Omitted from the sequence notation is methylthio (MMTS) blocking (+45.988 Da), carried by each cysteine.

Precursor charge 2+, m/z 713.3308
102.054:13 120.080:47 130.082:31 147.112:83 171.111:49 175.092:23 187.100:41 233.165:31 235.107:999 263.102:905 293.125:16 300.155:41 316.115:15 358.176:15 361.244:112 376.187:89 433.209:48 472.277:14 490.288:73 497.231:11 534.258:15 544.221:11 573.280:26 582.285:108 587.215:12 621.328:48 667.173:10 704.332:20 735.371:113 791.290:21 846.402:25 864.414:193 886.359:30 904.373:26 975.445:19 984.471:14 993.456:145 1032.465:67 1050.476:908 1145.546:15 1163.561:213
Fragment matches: {"y1": 147.112, "y3": 361.244, "y4": 490.288, "y5": 621.328, "y6": 735.371, "y7": 864.414, "y8": 993.456, "y8 2+": 497.231, "y9": 1050.476, "y10": 1163.561, "y10 2+": 582.285, "b2": 263.102, "b3": 376.187, "b4": 433.209, "y4-H2O": 472.277, "y7-H2O": 846.402, "y8-H2O": 975.445, "y9-H2O": 1032.465, "y10-H2O": 1145.546, "y10-H2O 2+": 573.280, "b3-H2O": 358.176, "a2": 235.107, "precursor-H2O 2+": 704.332, "int LG": 171.111, "int LGE": 300.155, "int GEE": 316.115, "Imm-E": 102.054, "Imm-F": 120.080}
Hits:
* DFLGEENMETIK - 99%
Modified residues: none
Chemical formula: C61H96N14O23S
Precursor mass error: -1.6 ppm
Share of listed intensity explained: 94%
Source protein: F-BAR domain-containing protein (HPBE_LOCUS9834, A0A3P7ZEG5)
Protein's organism: Heligmosomoides polygyrus
Neutral mass: 1424.647 Da
Order not fixed by the main ion series: D1-F2, T10-I11

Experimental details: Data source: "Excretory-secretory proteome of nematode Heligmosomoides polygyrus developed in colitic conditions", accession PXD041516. Taxon: Heligmosomoides polygyrus bakeri. Sample details: material: excretory-secretory products; time: L4 stage (6 days post infection). The peptides result from digestion with trypsin. The instrument in this experiment was LTQ Orbitrap Elite.